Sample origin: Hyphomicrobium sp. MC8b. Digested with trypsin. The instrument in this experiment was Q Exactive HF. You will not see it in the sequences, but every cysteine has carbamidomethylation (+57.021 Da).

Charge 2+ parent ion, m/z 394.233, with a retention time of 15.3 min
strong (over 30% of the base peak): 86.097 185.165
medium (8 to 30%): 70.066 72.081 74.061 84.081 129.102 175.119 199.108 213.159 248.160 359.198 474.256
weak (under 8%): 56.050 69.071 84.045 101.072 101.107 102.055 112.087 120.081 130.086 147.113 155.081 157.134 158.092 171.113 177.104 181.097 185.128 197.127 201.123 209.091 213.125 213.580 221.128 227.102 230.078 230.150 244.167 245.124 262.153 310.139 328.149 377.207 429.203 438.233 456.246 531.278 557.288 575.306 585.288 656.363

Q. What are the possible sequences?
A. IVTPETK, very strong, 99%

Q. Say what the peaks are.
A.
m/z 147.113: y1
m/z 248.160: y2
m/z 377.207: y3
m/z 474.256: y4
m/z 575.306: y5
m/z 213.159: b2
m/z 129.102: y1-H2O
m/z 130.086: y1-NH3
m/z 230.150: y2-H2O
m/z 359.198: y3-H2O
m/z 456.246: y4-H2O
m/z 557.288: y5-H2O
m/z 656.363: y6-H2O
m/z 185.165: a2
m/z 171.113: int. TP-CO
m/z 181.097: int. TP-H2O
m/z 199.108: int. TP
m/z 201.123: int. VT
m/z 209.091: int. PE-H2O
m/z 227.102: int. PE
m/z 310.139: int. TPE-H2O
m/z 328.149: int. TPE
m/z 70.066: immonium P
m/z 72.081: immonium V
m/z 74.061: immonium T
m/z 84.045: immonium E-H2O
m/z 84.081: immonium K-NH3
m/z 86.097: immonium L/I
m/z 101.107: immonium K
m/z 102.055: immonium E

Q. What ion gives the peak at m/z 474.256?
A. That peak, m/z 474.256, is y4: the last 4 residues (PETK), charge 1+.